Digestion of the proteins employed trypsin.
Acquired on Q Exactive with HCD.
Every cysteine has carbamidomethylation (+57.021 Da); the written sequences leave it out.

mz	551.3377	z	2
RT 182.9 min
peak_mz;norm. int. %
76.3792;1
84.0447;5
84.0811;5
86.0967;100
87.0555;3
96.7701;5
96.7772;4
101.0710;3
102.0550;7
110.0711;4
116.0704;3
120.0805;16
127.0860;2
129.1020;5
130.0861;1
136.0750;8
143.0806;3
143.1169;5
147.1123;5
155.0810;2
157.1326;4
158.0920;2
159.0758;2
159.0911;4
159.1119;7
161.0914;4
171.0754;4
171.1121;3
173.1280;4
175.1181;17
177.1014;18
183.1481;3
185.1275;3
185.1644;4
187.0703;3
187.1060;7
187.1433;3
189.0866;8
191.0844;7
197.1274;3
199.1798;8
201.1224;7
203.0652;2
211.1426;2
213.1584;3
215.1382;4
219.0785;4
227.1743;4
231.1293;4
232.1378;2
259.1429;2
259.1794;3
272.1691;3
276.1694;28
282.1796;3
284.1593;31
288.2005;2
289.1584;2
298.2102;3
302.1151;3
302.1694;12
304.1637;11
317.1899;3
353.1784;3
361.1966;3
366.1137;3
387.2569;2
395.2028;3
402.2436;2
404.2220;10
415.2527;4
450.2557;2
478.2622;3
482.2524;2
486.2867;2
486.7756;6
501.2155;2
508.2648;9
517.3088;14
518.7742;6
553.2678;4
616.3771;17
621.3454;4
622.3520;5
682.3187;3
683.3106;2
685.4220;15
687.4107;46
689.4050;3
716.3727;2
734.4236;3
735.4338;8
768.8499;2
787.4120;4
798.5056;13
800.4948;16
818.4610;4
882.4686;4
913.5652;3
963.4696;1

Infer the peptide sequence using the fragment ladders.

Given a precursor m/z of 551.3377 and a charge of 2+, the neutral mass equals 1100.661 Da.

Take water plus a proton (19.018) as the start and read the y series from the C-terminus:
y1 175.1181: +156.1003 = R
y3 317.1899: +142.0718 = possibly A + A
y4 404.2220: +87.0321 = S
y5 517.3088: +113.0868 = L/I
y6 616.3771: +99.0683 = V
y7 687.4107: +71.0336 = A
y8 800.4948: +113.0841 = L/I
y9 913.5652: +113.0704 = L/I
Step from the last y ion to MH+: 188.10 = an unassigned stretch

b ladder (N-terminus first), start = proton (1.007):
b2 189.0866: +188.0793 = a gap that could be G + M, or S + T
b3 302.1694: +113.0828 = L/I
b4 415.2527: +113.0833 = L/I
b5 486.2867: +71.0340 = A

What the steps support is <gap 188.0793>LLAVLS<gap 142.0718>R; they leave the rest open. Any L could be I.

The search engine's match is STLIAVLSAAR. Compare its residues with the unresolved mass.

188.0793 = ST (calculated 188.080)
142.0718 = AA (calculated 142.074)
Whole peptide: calculated 1100.655 Da, measured 1100.661.

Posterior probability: 0.90
Peak annotations: 86.0967 immonium L/I | 143.0806 internal AA | 143.1169 internal AV-CO | 157.1326 internal IA-CO | 158.0920 y1-NH3 | 159.0758 internal SA | 161.0914 a2 | 171.0754 b2-H2O | 171.1121 internal AV | 173.1280 internal LS-CO | 175.1181 y1 | 185.1275 internal IA | 185.1644 internal VL-CO | 187.1433 internal TL-CO | 189.0866 b2 | 197.1274 internal TL-H2O | 199.1798 internal LI-CO | 201.1224 internal LS | 213.1584 internal VL | 215.1382 internal TL | 227.1743 internal LI | 284.1593 b3-H2O | 298.2102 internal LIA | 302.1694 b3 | 317.1899 y3 | 387.2569 a4 | 404.2220 y4 | 415.2527 b4 | 486.2867 b5 | 517.3088 y5 | 616.3771 y6 | 687.4107 y7 | 800.4948 y8 | 913.5652 y9